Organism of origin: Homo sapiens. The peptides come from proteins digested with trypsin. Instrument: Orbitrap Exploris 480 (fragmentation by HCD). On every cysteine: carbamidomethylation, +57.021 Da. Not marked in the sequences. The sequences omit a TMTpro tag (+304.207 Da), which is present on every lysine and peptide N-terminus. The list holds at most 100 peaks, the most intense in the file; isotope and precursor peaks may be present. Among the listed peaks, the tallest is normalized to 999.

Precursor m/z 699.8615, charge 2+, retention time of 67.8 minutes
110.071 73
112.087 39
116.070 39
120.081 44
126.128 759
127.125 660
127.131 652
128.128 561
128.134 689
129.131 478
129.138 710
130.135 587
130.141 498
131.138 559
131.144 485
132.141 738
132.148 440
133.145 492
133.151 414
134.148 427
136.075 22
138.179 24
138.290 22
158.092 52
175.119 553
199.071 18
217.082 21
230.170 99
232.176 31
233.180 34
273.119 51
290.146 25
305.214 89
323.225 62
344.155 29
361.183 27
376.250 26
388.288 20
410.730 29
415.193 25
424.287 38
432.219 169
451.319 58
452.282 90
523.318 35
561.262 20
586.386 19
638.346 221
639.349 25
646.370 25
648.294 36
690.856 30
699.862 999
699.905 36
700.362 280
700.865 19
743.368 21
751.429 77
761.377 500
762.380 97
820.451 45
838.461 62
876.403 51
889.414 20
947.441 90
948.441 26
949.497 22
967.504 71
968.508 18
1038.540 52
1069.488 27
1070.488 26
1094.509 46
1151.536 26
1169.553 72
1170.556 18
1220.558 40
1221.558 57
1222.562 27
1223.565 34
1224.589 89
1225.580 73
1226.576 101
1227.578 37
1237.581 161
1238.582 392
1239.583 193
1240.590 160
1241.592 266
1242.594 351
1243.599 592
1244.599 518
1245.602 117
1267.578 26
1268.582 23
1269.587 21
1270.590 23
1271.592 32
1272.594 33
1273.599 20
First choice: FADLSEAAN(+0.98)R
Chance of being right: 0.99
Theoretical neutral mass: 1397.7111 Da
Taxon: Homo sapiens
Observed mass: 1397.708 Da
What each peak is:
y1 +R: 175.12
y2 +N(+0.98): 290.15
y3 +A: 361.18
y4 +A: 432.22
y5 +E: 561.26
y6 +S: 648.29
y7 +L: 761.38
y8 +D: 876.40
y9 +A: 947.44
b1 +F: 452.28
b2 +A: 523.32
b3 +D: 638.35
b4 +L: 751.43
b5 +S: 838.46
b6 +E: 967.50
b7 +A: 1038.54
y1-NH3: 158.09
y2-NH3: 273.12
y3-NH3: 344.16
y4-NH3: 415.19
y7-H2O: 743.37
b5-H2O: 820.45
b6-H2O: 949.50
a1: 424.29
prec-H2O^2: 690.86
prec^2: 699.86
int SE-H2O: 199.07
int SE: 217.08
imm(R-NH3): 112.09
imm(F): 120.08
intact tag: 305.21
tag reporter: 126.13
tag reporter: 127.13
tag reporter: 127.13
tag reporter: 128.13
tag reporter: 128.13
tag reporter: 129.13
tag reporter: 129.14
tag reporter: 130.14
tag reporter: 130.14
tag reporter: 131.14
tag reporter: 131.14
tag reporter: 132.14
tag reporter: 132.15
tag reporter: 133.15
tag reporter: 133.15
tag reporter: 134.15
b3+i: 639.35
prec^2+i: 700.36
prec^2+2i: 700.87
y7+i: 762.38
y9+i: 948.44
b6+i: 968.51